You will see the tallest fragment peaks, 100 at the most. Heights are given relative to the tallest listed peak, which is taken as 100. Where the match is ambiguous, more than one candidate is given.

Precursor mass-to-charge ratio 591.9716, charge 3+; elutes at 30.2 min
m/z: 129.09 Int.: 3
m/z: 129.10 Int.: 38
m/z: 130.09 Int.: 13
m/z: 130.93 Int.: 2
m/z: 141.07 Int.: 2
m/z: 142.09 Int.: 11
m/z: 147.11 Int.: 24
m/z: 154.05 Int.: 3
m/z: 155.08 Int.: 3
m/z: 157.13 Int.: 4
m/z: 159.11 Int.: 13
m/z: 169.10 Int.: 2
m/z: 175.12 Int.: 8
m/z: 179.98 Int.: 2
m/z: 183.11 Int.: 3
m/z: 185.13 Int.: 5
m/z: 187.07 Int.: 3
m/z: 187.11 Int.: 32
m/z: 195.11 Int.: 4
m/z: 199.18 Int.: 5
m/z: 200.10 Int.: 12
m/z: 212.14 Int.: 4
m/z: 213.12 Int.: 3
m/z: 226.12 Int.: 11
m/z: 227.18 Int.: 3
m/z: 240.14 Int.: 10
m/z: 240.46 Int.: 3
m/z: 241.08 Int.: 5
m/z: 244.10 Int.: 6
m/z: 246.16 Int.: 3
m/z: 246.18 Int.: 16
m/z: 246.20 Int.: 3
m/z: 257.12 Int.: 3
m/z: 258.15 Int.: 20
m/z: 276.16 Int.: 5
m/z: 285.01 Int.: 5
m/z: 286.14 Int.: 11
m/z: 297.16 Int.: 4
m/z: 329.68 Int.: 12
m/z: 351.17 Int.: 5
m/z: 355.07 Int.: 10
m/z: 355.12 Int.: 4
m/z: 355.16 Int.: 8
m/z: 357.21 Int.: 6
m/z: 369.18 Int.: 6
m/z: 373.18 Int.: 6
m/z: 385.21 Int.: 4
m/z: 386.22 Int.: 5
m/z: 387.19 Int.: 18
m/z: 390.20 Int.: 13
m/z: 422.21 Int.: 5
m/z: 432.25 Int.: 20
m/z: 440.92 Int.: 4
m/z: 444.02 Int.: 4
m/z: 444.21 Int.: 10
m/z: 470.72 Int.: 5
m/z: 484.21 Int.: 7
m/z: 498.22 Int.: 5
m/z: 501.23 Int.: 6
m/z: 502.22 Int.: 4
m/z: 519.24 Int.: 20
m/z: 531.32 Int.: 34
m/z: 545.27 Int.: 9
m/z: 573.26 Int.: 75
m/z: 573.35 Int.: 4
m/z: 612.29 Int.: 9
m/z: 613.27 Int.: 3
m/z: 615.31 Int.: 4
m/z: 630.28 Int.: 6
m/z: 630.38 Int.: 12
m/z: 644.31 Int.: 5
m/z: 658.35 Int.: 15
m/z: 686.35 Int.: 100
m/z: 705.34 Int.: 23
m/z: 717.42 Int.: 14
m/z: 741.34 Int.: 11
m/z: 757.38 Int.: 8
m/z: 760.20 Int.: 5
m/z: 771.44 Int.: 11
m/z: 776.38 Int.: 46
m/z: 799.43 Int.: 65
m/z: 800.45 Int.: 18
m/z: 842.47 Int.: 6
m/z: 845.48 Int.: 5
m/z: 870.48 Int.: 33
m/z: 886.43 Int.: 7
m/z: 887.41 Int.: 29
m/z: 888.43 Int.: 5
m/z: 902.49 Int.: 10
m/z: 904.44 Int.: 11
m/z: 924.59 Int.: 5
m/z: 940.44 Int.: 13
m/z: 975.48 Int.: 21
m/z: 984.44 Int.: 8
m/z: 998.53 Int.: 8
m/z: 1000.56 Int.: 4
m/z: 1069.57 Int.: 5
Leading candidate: ASREEILAQAK[Carboxymethyl]ENEK
Assignment confidence: 0.75
Not ruled out: none found
Labelled peaks:
147.11: y_1
390.20: y_3
519.24: y_4
705.34: y_5
776.38: y_6
904.44: y_7
975.48: y_8
573.26: b_5
686.35: b_6
799.43: b_7
870.48: b_8
998.53: b_9
1069.57: b_10
129.10: y_1-H2O
130.09: y_1-NH3
258.15: y_2-H2O
373.18: y_3-NH3
501.23: y_4-H2O
502.22: y_4-NH3
886.43: y_7-H2O
887.41: y_7-NH3
141.07: b_2-H2O
545.27: a_5
658.35: a_6
771.44: a_7
842.47: a_8
157.13: internal-LA-CO
185.13: internal-LA
199.18: internal-IL-CO
200.10: internal-AQ
227.18: internal-IL
244.10: internal-EN
369.18: internal-AK[Carboxymethyl]E-H2O
387.19: internal-AK[Carboxymethyl]E

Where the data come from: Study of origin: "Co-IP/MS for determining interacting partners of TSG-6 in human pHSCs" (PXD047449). Organism: Homo sapiens. Digest: trypsin. Instrument used: Orbitrap Fusion. Fragmentation used: HCD.